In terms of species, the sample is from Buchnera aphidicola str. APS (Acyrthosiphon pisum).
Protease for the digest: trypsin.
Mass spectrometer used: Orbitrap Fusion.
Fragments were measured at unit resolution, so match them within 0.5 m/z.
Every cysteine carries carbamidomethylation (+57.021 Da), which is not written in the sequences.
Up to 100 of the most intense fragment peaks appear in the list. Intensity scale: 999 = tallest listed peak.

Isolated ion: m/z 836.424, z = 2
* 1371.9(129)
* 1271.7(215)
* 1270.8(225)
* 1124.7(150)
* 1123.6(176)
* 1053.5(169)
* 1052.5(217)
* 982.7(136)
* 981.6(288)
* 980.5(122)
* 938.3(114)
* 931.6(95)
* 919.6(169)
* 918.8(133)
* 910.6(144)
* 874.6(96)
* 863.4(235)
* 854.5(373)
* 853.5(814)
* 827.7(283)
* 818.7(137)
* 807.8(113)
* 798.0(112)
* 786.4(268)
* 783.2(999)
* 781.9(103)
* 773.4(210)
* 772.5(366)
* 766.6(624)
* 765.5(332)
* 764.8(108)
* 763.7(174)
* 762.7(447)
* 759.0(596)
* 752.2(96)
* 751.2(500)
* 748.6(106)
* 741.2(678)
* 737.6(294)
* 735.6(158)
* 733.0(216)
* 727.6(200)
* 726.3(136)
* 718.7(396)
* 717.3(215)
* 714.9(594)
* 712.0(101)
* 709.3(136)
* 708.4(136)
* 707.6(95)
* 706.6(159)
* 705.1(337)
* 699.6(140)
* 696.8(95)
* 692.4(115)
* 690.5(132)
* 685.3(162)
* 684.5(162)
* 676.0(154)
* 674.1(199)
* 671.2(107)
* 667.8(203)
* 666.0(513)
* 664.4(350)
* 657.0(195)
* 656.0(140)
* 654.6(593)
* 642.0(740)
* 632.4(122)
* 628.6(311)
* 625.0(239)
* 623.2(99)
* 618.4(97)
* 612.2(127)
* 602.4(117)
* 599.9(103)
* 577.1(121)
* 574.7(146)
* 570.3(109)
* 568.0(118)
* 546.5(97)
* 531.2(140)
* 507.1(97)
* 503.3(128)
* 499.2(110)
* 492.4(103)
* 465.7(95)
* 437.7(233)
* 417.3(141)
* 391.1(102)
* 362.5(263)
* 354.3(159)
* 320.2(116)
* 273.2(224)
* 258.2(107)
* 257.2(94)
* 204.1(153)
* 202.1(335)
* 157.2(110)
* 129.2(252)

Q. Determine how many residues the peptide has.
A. Length: 16 residues.

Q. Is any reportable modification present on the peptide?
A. Modifications to report: none.

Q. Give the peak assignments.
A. y7 853.5, y8 +K 981.6, y9 +A 1052.5, y10 +A 1123.6, y11 +F 1270.8, y12 +T 1371.9, b3 +SGG 202.1, y1-H2O 129.2, y2-H2O 257.2, y2-NH3 258.2, b7-H2O 602.4, a4 273.2, precursor-H2O^2+ 827.7, y7 isotope 854.5, y8 isotope 982.7, y9 isotope 1053.5, y10 isotope 1124.7, y11 isotope 1271.7

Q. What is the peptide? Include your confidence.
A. SGGVTFAAKPQEHSQK - 99%

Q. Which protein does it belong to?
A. Large ribosomal subunit protein uL4 (rplD, P57590), residues 80 to 95.

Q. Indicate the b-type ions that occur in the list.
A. b3.

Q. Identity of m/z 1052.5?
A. At m/z 1052.5 the ion is y9, which denotes the last 9 residues (AKPQEHSQK), charge 1+.

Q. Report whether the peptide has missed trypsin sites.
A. None present.